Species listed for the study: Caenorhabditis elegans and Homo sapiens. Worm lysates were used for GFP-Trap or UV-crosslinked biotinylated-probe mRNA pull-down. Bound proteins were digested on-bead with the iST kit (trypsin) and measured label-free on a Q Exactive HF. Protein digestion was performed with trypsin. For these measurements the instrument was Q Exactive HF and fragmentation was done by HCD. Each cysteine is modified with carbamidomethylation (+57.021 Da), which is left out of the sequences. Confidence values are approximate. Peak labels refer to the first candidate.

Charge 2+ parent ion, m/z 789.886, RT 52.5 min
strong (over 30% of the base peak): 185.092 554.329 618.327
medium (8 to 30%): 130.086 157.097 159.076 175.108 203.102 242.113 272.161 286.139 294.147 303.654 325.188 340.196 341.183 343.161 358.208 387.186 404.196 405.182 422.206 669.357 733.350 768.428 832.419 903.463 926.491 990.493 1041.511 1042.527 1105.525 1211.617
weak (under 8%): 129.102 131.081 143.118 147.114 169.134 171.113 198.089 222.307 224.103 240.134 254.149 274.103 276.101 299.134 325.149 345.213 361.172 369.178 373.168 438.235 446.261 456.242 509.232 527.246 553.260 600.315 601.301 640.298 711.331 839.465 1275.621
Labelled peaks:
- y1-H2O, 129.10
- y1-NH3, 130.09
- int(TG-CO), 131.08
- int(GL-CO), 143.12
- y1, 147.11
- int(TG), 159.08
- int(GL), 171.11
- a2, 175.11
- b2-H2O, 185.09
- b2, 203.10
- int(TGL-H2O), 254.15
- int(TGL), 272.16
- int(DSA), 274.10
- int(QM[Oxidation]), 276.10
- b3-H2O, 286.14
- y2, 294.15
- int(PVQ), 325.19
- b4-H2O, 343.16
- y3-CH4SO, 358.21
- b4, 361.17
- int(GLDS), 373.17
- int(TGLD), 387.19
- y3-H2O, 404.20
- y3-NH3, 405.18
- y3, 422.21
- b5-H2O, 456.24
- y10++, 553.26
- y5-CH4SO, 554.33
- y5-NH3, 601.30
- y5, 618.33
- y6-CH4SO, 669.36
- y6, 733.35
- y7-CH4SO, 768.43
- y7, 832.42
- y8-CH4SO, 839.47
- y8, 903.46
- y9-CH4SO, 926.49
- y9, 990.49
- y10, 1105.53
- y12-CH4SO, 1211.62
- y12, 1275.62
Candidate sequences:
#1 TTTGLDSAVDPVQM[Oxidation]K [0.99]
PTMs: oxidation on M14
Calculated monoisotopic mass: 1577.7607 Da
Backbone bonds with an ion: 12 of 14
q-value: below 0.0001
Protein's organism: Homo sapiens
Order taken from the database: P11-V12